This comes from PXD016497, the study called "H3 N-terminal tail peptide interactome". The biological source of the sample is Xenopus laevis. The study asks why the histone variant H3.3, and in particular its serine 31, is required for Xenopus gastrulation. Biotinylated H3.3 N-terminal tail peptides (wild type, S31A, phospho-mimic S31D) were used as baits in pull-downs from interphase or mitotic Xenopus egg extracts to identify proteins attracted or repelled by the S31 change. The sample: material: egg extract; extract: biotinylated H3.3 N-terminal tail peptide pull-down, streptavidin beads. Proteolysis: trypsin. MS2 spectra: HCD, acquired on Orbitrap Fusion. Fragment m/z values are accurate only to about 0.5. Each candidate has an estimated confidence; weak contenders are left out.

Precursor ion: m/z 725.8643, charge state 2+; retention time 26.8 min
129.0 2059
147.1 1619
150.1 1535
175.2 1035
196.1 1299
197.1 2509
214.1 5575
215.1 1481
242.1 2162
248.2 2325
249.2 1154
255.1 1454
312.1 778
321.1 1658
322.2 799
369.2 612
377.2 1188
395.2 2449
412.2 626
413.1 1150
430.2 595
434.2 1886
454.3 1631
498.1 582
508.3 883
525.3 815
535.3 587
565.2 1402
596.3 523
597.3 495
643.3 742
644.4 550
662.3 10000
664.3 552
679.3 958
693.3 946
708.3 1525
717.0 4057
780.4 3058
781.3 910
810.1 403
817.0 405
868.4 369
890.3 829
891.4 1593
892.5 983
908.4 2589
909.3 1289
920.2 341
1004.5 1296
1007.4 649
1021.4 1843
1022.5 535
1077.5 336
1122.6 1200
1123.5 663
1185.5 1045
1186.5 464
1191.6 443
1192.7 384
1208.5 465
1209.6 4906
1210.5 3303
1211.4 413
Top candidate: QISTLQSQMADTK
Estimated probability: 99%
PTMs: none
Monoisotopic mass: 1449.7133 Da
Mass error: +0.5 ppm
Share of listed intensity explained: 69%
Protein: Myosin-9 (myh9.S, A0A1L8GGP5)
Residues the ladder does not order: A10-D11
Matched peaks: 662.3 is y12(2+), 214.1 is a2, 1209.6 is y11, 717.0 is precursor-H2O(2+), 1210.5 is y11 iso1, 780.4 is y7, 908.4 is y8, 248.2 is y2, 242.1 is b2, 129.0 is y1-H2O, 434.2 is y4, 1021.4 is y9, 147.1 is y1, 891.4 is y8-NH3, 565.2 is y5, 1004.5 is y9-NH3, 909.3 is y8 iso1, 1122.6 is y10, 413.1 is b4-NH3, 1185.5 is b11-H2O, 892.5 is y8-NH3 iso1, 693.3 is y6, 781.3 is y7 iso1, 525.3 is b5-H2O, 312.1 is b3-NH3, 643.3 is a6, 1123.5 is y10 iso1, 412.2 is b4-H2O, 430.2 is b4, 1022.5 is y9 iso1, 596.3 is y11-H2O(2+), 1191.6 is y11-H2O, 1192.7 is y11-H2O iso1, 868.4 is b8-H2O